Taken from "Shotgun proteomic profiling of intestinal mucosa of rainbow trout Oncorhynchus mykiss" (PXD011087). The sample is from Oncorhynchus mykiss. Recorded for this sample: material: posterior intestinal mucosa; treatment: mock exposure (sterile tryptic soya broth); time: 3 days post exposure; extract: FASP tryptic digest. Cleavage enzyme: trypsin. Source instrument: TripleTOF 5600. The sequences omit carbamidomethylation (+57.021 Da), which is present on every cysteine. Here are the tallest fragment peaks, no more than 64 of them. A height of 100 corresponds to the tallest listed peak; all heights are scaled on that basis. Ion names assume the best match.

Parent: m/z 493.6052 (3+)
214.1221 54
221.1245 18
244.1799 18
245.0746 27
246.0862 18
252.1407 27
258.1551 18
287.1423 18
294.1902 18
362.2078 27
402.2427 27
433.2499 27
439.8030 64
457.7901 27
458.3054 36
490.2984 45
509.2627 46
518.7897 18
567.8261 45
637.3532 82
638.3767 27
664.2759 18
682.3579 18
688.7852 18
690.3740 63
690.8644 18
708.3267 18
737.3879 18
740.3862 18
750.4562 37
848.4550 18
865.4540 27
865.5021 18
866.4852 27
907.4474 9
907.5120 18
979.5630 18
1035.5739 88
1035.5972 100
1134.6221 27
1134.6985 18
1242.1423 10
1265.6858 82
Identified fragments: 214.1221 is b2, 362.2078 is int. IFT, 433.2499 is y7 2+, 490.2984 is y4, 567.8261 is y10 2+, 690.3740 is y12 2+, 750.4562 is y6, 848.4550 is y7-NH3, 1035.5739 is y9, 1265.6858 is y11
Sequences that fit:
1. VNMVGIDIFTNKK - almost certain, 99%
Mods: none | Elemental formula: C66H111N17O19S | Monoisotopic mass: 1477.7963 Da | Precursor error: -1.7 ppm | Explained intensity: 35% | Bond coverage: 7 of 12 | Observed mass: 1477.794 Da | Residues whose order the peaks leave open: G5-I6, I8-F9, T10-K13